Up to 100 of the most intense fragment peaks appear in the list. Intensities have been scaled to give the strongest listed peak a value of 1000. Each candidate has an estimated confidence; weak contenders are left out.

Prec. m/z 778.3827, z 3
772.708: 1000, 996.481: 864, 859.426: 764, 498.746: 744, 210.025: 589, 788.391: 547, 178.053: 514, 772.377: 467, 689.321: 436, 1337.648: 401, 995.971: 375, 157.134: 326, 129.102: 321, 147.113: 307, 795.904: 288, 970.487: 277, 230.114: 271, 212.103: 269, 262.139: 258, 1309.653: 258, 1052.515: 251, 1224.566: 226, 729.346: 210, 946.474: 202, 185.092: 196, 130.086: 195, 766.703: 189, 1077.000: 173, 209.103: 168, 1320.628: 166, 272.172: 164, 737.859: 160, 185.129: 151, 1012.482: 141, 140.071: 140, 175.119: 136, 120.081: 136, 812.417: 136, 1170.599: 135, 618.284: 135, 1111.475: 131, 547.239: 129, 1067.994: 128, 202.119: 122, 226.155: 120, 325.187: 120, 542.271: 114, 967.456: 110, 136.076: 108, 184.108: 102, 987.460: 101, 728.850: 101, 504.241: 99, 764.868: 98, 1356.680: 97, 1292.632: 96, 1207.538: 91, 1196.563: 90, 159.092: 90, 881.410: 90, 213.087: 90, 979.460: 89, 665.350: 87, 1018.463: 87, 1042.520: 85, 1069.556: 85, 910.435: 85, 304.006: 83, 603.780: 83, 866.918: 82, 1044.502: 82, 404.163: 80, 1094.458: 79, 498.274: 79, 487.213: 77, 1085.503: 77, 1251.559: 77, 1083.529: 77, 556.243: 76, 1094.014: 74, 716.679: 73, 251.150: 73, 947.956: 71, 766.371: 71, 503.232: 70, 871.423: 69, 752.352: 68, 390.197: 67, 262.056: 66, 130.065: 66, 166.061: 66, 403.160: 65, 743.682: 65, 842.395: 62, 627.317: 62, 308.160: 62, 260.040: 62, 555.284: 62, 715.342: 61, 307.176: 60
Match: no peptide assigned
Observed mass: 2332.126 Da

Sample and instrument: The sample comes from Homo sapiens. Sample details: material: oocyte (single cell); time: metaphase II; treatment: in vivo maturation. Proteins were subjected to digestion with trypsin. Spectra were recorded on Q Exactive HF using HCD fragmentation.